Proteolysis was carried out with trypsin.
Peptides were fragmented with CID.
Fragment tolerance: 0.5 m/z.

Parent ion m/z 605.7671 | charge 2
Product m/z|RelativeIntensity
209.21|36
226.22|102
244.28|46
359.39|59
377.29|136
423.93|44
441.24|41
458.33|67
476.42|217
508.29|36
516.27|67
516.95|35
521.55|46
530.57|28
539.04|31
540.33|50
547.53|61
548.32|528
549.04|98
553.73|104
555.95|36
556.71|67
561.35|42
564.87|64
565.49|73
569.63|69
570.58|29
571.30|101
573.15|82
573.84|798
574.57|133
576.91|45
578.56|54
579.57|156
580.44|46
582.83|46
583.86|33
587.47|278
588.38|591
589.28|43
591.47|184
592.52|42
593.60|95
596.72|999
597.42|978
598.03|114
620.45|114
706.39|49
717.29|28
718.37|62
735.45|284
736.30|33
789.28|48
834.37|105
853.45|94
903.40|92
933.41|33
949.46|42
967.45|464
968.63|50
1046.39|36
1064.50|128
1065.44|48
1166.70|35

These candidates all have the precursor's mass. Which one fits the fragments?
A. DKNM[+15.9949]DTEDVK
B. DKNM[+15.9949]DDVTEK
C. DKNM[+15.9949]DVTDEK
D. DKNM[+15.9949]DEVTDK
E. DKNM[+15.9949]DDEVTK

B (DKNM[+15.9949]DDVTEK). How many b and y ions match? 8 for A, 12 for B, 8 for C, 9 for D and 10 for E.

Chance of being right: 0.99
What each peak is: b2-H2O = 226.22 | b2 = 244.28 | y3 = 377.29 | y4-H2O = 458.33 | y4 = 476.42 | y9²⁺ = 548.32 | y5 = 591.47 | y5 13C = 592.52 | precursor-H2O²⁺ = 596.72 | b5 = 620.45 | y6 = 706.39 | b6-H2O = 717.29 | b6-NH3 = 718.37 | b6 = 735.45 | b6 13C = 736.30 | b7 = 834.37 | y7 = 853.45 | y8-H2O = 949.46 | y8 = 967.45 | y8 13C = 968.63 | b9 = 1064.50 | b9 13C = 1065.44